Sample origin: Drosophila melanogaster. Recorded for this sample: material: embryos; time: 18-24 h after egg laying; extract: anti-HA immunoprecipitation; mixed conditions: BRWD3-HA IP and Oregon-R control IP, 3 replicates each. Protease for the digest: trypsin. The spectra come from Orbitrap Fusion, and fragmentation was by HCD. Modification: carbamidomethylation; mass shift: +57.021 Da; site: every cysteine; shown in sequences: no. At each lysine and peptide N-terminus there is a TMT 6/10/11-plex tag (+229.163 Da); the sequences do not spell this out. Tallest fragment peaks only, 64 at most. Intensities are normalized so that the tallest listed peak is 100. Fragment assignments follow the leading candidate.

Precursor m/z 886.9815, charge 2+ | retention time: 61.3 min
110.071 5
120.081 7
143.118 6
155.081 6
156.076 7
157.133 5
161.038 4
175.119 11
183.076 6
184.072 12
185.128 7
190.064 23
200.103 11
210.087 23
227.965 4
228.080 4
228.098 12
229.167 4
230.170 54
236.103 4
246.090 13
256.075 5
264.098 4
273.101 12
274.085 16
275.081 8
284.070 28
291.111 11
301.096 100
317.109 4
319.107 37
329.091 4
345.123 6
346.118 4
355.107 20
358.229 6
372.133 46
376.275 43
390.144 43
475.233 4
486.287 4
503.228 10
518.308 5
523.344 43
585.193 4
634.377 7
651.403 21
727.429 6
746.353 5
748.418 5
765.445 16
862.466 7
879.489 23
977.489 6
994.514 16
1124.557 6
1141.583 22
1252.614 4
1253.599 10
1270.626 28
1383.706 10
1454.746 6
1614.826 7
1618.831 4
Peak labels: 175.119 -> y1; 230.170 -> cleaved tag; 358.229 -> b1; 486.287 -> b2; 727.429 -> b4; 1270.626 -> y10-17
Candidate: QQLQICEQELVR [0.90]
Modifications: only the fixed ones | Molecular formula: C72[13C]4H130N21[15N]O24S | Calculated monoisotopic mass: 1771.9454 Da | Mass error: +1.7 ppm | Bonds covered: 4 of 11 | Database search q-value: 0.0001 | Precursor neutral mass: 1771.948 Da | Residues the ladder does not order: L3-Q4, I5-V11